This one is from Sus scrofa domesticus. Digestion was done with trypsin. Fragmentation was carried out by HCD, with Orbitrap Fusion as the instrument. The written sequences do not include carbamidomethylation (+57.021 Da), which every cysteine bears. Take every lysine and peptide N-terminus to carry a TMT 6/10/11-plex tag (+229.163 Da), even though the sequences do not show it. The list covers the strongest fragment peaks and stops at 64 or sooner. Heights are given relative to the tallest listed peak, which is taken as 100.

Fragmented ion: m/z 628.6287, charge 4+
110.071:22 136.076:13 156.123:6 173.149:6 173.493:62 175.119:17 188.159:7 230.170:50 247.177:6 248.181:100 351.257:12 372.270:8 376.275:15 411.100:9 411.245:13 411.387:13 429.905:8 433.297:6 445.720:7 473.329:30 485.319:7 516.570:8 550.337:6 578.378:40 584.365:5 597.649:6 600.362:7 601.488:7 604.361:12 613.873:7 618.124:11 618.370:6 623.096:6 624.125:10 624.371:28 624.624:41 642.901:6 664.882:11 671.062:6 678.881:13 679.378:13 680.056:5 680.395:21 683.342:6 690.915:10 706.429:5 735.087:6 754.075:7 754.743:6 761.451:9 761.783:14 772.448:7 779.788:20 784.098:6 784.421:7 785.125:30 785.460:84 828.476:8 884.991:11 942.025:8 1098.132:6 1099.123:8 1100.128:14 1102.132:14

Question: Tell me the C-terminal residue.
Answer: K, that is, lysine.

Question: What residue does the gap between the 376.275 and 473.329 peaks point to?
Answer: The residue mass of proline (P) is 97.053, which matches the gap of 97.054.

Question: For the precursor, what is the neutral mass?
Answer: Using (m/z − 1.00728) × 4, the mass is 2510.486 Da.

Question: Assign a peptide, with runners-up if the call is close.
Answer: {"KRPEEEEPKVEPK": "firm"}

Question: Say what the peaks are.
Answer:
230.170	whole tag
624.624	precursor-NH3^4+i
578.378	y6^2
473.329	y2
624.371	precursor-NH3^4
680.395	b11^3
376.275	y1
679.378	b7^2+i
678.881	b7^2
604.361	b9^3
884.991	y11^2
624.125	precursor-H2O^4
372.270	b2^2
485.319	b4^2
642.901	y7^2
584.365	y3-H2O